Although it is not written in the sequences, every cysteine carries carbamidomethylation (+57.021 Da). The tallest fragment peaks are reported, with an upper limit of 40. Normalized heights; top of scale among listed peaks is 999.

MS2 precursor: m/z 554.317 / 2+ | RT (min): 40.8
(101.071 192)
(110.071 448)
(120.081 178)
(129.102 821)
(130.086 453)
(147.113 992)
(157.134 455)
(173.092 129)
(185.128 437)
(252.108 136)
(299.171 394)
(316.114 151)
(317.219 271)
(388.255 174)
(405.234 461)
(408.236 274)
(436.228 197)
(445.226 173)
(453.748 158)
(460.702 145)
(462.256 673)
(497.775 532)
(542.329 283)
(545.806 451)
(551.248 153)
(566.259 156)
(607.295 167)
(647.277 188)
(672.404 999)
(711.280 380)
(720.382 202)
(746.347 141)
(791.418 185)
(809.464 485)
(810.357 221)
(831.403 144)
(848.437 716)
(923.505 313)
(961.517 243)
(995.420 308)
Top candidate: LANHGNIAGIK, probability 99%
Mods: none; Molecular formula: C48H82N16O14; Share of listed intensity explained: 79%; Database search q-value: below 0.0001; Neutral mass: 1106.619 Da; Order not shown by the fragments: G5-N6
Annotation:
  147.113 y1
  317.219 y3
  388.255 y4
  672.404 y7
  809.464 y8
  405.234 y8++
  923.505 y9
  462.256 y9++
  497.775 y10++
  185.128 b2
  299.171 b3
  436.228 b4
  607.295 b6
  720.382 b7
  791.418 b8
  848.437 b9
  961.517 b10
  129.102 y1-H2O
  130.086 y1-NH3
  453.748 y9-NH3++
  831.403 b9-NH3
  157.134 a2
  408.236 a4
  545.806 prec-NH3++
  252.108 int. NH
  110.071 H immonium

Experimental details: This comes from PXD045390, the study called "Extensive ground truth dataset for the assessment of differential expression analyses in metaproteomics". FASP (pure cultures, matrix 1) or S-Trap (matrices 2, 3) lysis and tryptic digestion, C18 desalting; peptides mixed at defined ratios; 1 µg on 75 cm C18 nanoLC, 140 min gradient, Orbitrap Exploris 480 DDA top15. Digestion enzyme: trypsin. Fragment spectra were generated by HCD and measured on Orbitrap Exploris 480.